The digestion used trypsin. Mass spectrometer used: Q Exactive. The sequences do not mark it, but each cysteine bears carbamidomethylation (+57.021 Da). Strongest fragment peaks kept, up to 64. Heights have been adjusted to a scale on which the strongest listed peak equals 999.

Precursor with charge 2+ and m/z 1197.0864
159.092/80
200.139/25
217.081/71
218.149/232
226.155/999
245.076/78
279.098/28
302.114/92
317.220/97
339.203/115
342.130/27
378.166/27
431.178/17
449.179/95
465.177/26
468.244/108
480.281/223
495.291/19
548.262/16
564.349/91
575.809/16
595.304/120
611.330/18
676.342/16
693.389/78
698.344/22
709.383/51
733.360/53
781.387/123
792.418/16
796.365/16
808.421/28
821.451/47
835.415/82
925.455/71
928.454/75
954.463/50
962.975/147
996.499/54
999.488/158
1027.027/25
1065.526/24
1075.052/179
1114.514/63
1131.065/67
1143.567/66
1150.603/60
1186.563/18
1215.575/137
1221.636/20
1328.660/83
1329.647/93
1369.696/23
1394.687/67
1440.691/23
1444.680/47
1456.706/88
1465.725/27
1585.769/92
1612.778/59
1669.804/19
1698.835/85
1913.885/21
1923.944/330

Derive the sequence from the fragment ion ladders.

Neutral mass 2392.158 Da (precursor m/z 1197.0864, 2+).

y series, C-terminal end first, starting from the mass of water plus a proton (19.018):
y2 218.149: +199.131 = a gap, perhaps A + K
y3 317.220: +99.071 = V
y4 480.281: +163.061 = Y
y5 595.304: +115.023 = D
y6 781.387: +186.083 = W
y7 928.454: +147.067 = F
y8 999.488: +71.034 = A
y9 1114.514: +115.026 = D
y10 1215.575: +101.061 = T
y11 1328.660: +113.085 = L/I
y12 1456.706: +128.046 = Q
y14 1698.835: +242.129 = a gap, perhaps E + L/I, or K + N
y16 1923.944: +225.109 = a gap, perhaps P + Q
Spacing between the final y ion and MH+: 469.22 = residues not identified by this step

b-ion series, N-terminus onward, starting at 1.007 (a proton):
b2 245.076: +244.069 = a gap, perhaps D + E, or M(+15.99) + P
b3 342.130: +97.054 = P
b(n) 808.421: +466.291 = residues not identified by this step
b(n) 1065.526: +257.105 = a gap, perhaps A + W, or E + Q
b(n) 1394.687: +329.161 = residues not identified by this step
b(n) 1465.725: +71.038 = A
b(n) 1612.778: +147.053 = F
b(n) 1913.885: +301.107 = a gap, perhaps D + W

The complement of y 1923.944 lies 128.10 from b 342.130: K
The complement of y 1698.835 lies 113.08 from b 808.421: L/I
The complement of y 1456.706 lies 129.05 from b 808.421: E

Putting the steps together: [gap 244.069]PK[gap 225.109]LEQLTDAFWDYV[gap 199.131]. This is not a full sequence. Each L may be isoleucine.

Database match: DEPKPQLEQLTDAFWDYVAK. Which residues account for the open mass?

DE weighs 244.070, for the gap of 244.069.
PQ weighs 225.111, for the gap of 225.109.
AK weighs 199.132, for the gap of 199.131.
Calculated mass 2392.159 Da; observed 2392.158 Da.

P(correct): 99%
Peak identities: 159.092 imm W; 200.139 y(2)-H2O+; 217.081 a(2)+; 218.149 y(2)+; 226.155 int(PK); 245.076 b(2)+; 279.098 int(DY); 302.114 int(WD); 317.220 y(3)+; 339.203 int(PQL); 342.130 b(3)+; 378.166 int(DYV); 449.179 int(FWD); 465.177 int(WDY); 468.244 int(PQLE); 480.281 y(4)+; 564.349 int(PKPQL); 595.304 y(5)+; 693.389 int(PKPQLE); 709.383 int(PQLEQL); 733.360 b(13)++; 781.387 y(6)+; 808.421 b(7)+; 928.454 y(7)+; 999.488 y(8)+; 1065.526 b(9)+; 1075.052 y(18)++; 1114.514 y(9)+; 1131.065 y(19)-NH3++; 1215.575 y(10)+; 1328.660 y(11)+; 1394.687 b(12)+; 1456.706 y(12)+; 1465.725 b(13)+; 1585.769 y(13)+; 1612.778 b(14)+; 1698.835 y(14)+; 1913.885 b(16)+; 1923.944 y(16)+